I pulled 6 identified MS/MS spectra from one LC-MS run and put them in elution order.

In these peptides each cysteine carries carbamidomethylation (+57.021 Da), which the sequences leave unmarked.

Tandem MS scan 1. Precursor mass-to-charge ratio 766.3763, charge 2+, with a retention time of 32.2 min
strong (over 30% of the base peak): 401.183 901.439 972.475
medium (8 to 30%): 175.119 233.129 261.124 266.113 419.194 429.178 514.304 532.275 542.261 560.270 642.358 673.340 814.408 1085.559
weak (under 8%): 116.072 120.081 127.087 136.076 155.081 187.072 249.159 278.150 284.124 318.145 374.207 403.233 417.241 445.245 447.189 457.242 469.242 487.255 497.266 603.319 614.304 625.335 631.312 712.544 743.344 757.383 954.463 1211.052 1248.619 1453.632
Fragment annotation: 175.119 y1, 417.241 y3, 514.304 y4, 642.358 y5, 757.383 y6, 814.408 y7, 901.439 y8, 972.475 y9, 1085.559 y10, 1248.619 y11, 673.340 y12^2, 187.072 b2, 284.124 b3, 447.189 b4, 560.270 b5, 631.312 b6, 497.266 y4-NH3, 625.335 y5-NH3, 954.463 y9-H2O, 266.113 b3-H2O, 429.178 b4-H2O, 542.261 b5-H2O, 419.194 a4, 532.275 a5, 127.087 int. GP-CO, 155.081 int. GP, 233.129 int. PY-CO, 261.124 int. PY, 318.145 int. GPY, 374.207 int. PYL, 445.245 int. PYLA, 136.076 immonium Y
Interpretation: Q(deam)GPYLASGDQPLER [near certain]

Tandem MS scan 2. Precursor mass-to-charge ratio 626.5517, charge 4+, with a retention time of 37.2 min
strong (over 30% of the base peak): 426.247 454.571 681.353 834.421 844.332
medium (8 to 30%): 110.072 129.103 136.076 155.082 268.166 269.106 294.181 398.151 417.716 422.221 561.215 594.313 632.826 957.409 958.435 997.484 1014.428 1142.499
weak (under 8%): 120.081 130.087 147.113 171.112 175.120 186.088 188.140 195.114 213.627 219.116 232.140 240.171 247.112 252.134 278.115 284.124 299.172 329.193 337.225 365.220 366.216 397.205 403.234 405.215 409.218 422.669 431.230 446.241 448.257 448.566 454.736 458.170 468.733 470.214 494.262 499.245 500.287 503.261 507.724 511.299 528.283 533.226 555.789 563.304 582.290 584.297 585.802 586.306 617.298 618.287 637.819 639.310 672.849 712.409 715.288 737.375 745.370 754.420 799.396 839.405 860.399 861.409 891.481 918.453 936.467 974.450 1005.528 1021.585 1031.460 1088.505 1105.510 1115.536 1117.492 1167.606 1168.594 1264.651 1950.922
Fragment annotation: 175.120 y1, 232.140 y2, 329.193 y3, 426.247 y4, 213.627 y4^2, 563.304 y5, 737.375 y7, 834.421 y8, 417.716 y8^2, 997.484 y9, 499.245 y9^2, 555.789 y10^2, 1167.606 y11, 584.297 y11^2, 1264.651 y12, 632.826 y12^2, 422.221 y12^3, 681.353 y13^2, 454.571 y13^3, 745.370 y14^2, 269.106 b2, 398.151 b3, 561.215 b4, 715.288 b6, 844.332 b7, 422.669 b7^2, 957.409 b8, 1014.428 b9, 507.724 b9^2, 1142.499 b10, 409.218 y4-NH3, 672.849 y13-NH3^2, 470.214 b8-H2O^2, 155.082 int. PG, 171.112 int. LG, 186.088 int. GQ, 195.114 int. PP, 252.134 int. PPG, 268.166 int. PGL, 284.124 int. PGE, 299.172 int. LGQ, 365.220 int. PPGL, 431.230 int. PGLY, 528.283 int. PPGLY, 582.290 int. PGELGQ, 110.072 immonium H, 136.076 immonium Y
Interpretation: MHEYPGELGQPPGLYPSSHPPGR [near certain]

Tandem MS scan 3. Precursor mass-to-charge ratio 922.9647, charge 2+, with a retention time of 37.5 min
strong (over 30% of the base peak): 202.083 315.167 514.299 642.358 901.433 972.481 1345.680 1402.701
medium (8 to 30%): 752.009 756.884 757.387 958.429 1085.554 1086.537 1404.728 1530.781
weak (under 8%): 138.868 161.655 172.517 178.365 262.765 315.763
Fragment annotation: 514.299 y4, 642.358 y5, 757.387 y6, 901.433 y8, 972.481 y9, 1085.554 y10, 1345.680 y12, 1402.701 y13, 202.083 b2, 315.167 b3, 756.884 y14-H2O^2
Interpretation: SNLQGPYLASGDQPLER [near certain]

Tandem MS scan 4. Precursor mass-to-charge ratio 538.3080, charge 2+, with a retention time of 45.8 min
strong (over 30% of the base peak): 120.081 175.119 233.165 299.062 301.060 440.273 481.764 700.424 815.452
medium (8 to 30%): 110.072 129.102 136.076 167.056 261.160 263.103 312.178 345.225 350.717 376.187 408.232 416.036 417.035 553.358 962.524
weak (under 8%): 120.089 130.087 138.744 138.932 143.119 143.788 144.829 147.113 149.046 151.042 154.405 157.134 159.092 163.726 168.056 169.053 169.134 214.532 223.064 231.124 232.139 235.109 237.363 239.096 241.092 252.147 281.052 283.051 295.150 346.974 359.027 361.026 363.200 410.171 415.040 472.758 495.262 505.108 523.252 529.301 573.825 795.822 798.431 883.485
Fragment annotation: 175.119 y1, 312.178 y2, 440.273 y3, 553.358 y4, 700.424 y5, 350.717 y5^2, 815.452 y6, 408.232 y6^2, 962.524 y7, 481.764 y7^2, 261.160 b2, 376.187 b3, 523.252 b4, 295.150 y2-NH3, 798.431 y6-NH3, 472.758 y7-H2O^2, 883.485 b7-H2O, 233.165 a2, 495.262 a4, 529.301 precursor-H2O^2, 235.109 int. FD-CO, 263.103 int. FD, 410.171 int. FDF, 110.072 immonium H, 120.081 immonium F
Interpretation: LFDFLKHR [near certain]

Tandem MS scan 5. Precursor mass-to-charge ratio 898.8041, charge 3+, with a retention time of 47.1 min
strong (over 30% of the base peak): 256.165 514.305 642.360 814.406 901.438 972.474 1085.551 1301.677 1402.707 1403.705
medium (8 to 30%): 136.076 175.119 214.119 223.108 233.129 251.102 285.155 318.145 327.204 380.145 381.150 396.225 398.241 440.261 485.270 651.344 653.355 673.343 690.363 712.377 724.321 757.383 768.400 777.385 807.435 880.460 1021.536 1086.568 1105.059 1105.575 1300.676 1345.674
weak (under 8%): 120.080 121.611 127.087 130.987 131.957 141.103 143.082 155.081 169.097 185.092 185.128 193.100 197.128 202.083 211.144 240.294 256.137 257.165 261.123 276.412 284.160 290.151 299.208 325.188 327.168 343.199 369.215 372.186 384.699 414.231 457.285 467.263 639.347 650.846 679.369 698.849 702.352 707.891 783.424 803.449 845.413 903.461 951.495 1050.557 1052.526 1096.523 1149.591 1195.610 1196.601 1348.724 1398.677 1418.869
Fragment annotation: 175.119 y1, 514.305 y4, 642.360 y5, 757.383 y6, 814.406 y7, 901.438 y8, 972.474 y9, 1085.551 y10, 1345.674 y12, 673.343 y12^2, 1402.707 y13, 1105.059 y21^2, 143.082 b2, 256.165 b3, 327.204 b4, 398.241 b5, 485.270 b6, 653.355 b8, 1050.557 b12, 1348.724 b15, 467.263 b6-H2O, 299.208 a4, 127.087 int. GP-CO, 141.103 int. PA-CO, 155.081 int. GP, 169.097 int. PA, 185.092 int. SP, 185.128 int. AL, 197.128 int. PV, 202.083 int. SN, 211.144 int. PL, 233.129 int. PY-CO, 261.123 int. PY, 284.160 int. PVS, 318.145 int. GPY, 327.168 int. AASP, 343.199 int. LAAS, 396.225 int. LQGP, 639.347 int. PVSNLQ, 136.076 immonium Y, 1403.705 y13 isotope
Interpretation: AALAASPAPVSNLQGPYLASGDQPLER via the M+1 peak [very likely]

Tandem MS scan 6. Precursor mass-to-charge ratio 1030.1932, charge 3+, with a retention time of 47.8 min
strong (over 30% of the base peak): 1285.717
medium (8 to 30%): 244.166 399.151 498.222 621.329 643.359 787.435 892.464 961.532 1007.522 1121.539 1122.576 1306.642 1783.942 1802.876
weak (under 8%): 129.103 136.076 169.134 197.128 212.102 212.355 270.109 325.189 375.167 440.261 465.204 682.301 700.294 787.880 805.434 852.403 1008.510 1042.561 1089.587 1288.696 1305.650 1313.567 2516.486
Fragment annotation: 244.166 y2, 621.329 y5, 805.434 y7, 961.532 y9, 1089.587 y10, 1285.717 y12, 643.359 y12^2, 1008.510 b9, 1122.576 b10, 1306.642 b12, 129.103 y1-H2O, 787.435 y7-H2O, 169.134 int. VP-CO, 197.128 int. VP, 212.102 int. NP, 270.109 int. PGD, 325.189 int. PVQ, 375.167 int. YNP, 399.151 int. PGDE, 136.076 immonium Y
Interpretation: FAVRTNVGYNPSPGDEVPVQGVAITFEPK [very likely]

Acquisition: Taxonomy: Homo sapiens. Note that fragmentation was by HCD.